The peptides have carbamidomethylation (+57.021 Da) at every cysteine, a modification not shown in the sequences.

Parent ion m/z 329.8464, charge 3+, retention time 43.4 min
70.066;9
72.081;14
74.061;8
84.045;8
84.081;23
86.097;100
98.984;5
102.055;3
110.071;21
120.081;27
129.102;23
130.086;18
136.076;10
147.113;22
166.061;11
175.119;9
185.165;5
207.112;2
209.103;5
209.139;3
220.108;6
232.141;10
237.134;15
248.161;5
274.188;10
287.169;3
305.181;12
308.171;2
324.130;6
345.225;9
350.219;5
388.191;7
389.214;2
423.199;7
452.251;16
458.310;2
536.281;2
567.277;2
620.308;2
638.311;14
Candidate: LVHAN(+0.98)FGTK
P(correct): 0.99
PTMs: deamidation on N5
Formula: C45H70N12O13
Precursor error: -1.2 ppm
Share of listed intensity explained: 80%
Bonds covered: 7 of 8
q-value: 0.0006
Neutral mass: 986.517 Da
Peaks accounted for: 72.081 = immonium V, 74.061 = y1^2, 84.081 = immonium K-NH3, 86.097 = immonium L/I, 110.071 = immonium H, 120.081 = immonium F, 129.102 = y1-H2O, 130.086 = y1-NH3, 147.113 = y1, 185.165 = a2, 209.103 = int(HA), 209.139 = int(VH-CO), 237.134 = int(VH), 248.161 = y2, 287.169 = y3-H2O, 305.181 = y3, 308.171 = int(VHA), 324.130 = int(HAN(+0.98)), 350.219 = b3, 388.191 = y7^2, 423.199 = int(VHAN(+0.98)), 452.251 = y4, 536.281 = b5, 567.277 = y5, 620.308 = y6-H2O, 638.311 = y6

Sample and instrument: Digestion was done with trypsin. For these measurements the instrument was Q Exactive Plus.